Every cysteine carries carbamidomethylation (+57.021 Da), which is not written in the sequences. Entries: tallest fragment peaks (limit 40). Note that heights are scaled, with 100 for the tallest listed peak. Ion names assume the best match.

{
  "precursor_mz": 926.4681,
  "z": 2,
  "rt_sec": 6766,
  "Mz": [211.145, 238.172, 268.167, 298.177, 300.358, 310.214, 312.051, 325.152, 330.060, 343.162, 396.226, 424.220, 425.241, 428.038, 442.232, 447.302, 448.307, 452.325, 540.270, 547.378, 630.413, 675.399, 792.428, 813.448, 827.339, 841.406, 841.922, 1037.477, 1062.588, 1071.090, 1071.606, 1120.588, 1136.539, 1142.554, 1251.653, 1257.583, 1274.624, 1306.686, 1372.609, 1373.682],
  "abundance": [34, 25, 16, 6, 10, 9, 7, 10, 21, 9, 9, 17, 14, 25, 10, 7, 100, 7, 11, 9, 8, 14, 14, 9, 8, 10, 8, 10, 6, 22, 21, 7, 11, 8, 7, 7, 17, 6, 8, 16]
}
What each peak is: 238.172 (y2) | 448.307 (y4) | 547.378 (y5) | 1142.554 (y10) | 1257.583 (y11) | 1372.609 (y12) | 841.406 (y15^2) | 268.167 (b3) | 630.413 (y6-H3PO4) | 1274.624 (y12-H3PO4) | 1373.682 (y13-H3PO4) | 792.428 (y15-H3PO4^2) | 211.145 (internal LP) | 298.177 (internal PIS) | 310.214 (internal PLV) | 425.241 (internal PLVD) | 540.270 (internal PLVDD)
Candidate sequences:
- GLPLVDDGGWNT(ph)VPISK(+4) - 0.99
Backbone bonds with an ion: 8 of 16
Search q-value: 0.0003
Taxon: Homo sapiens
Neutral mass: 1850.922 Da

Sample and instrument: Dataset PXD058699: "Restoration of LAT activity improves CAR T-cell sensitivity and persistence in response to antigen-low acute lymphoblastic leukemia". Origin (species): Homo sapiens. Conditions of this sample: strain: Jurkat (CD22BBz CAR clone) co-incubated with NALM6; material: cells; time: 15 min co-incubation; extract: phosphopeptides (TiO2 and Fe-NTA enrichment); fraction: high pH fraction 6. The peptides result from digestion with trypsin. MS2 spectra: HCD, acquired on Q Exactive HF-X.